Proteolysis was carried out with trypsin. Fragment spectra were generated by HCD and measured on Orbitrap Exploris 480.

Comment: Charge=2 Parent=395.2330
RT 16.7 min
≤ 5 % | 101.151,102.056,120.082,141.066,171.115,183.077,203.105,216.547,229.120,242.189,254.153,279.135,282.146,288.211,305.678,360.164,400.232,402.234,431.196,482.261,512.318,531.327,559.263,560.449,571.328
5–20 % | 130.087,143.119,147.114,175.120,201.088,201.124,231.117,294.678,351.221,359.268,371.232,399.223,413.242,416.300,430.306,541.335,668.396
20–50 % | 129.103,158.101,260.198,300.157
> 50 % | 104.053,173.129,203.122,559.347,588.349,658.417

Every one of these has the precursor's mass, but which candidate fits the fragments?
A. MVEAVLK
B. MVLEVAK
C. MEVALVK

Final answer: A, MVEAVLK. Matched ions (b and y): 9 for A, 4 for B and 6 for C.

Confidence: almost certain
Peak labels: 147.114 is y1+ | 260.198 is y2+ | 359.268 is y3+ | 430.306 is y4+ | 559.347 is y5+ | 658.417 is y6+ | 231.117 is b2+ | 360.164 is b3+ | 431.196 is b4+ | 129.103 is y1-H2O+ | 130.087 is y1-NH3+ | 242.189 is y2-H2O+ | 541.335 is y5-H2O+ | 203.122 is a2+ | 143.119 is internal AV-CO | 171.115 is internal AV | 183.077 is internal EA-H2O | 201.088 is internal EA | 201.124 is internal VE-CO | 229.120 is internal VE | 282.146 is internal VEA-H2O | 300.157 is internal VEA | 399.223 is internal VEAV | 413.242 is internal EAVL | 102.056 is E immonium | 104.053 is M immonium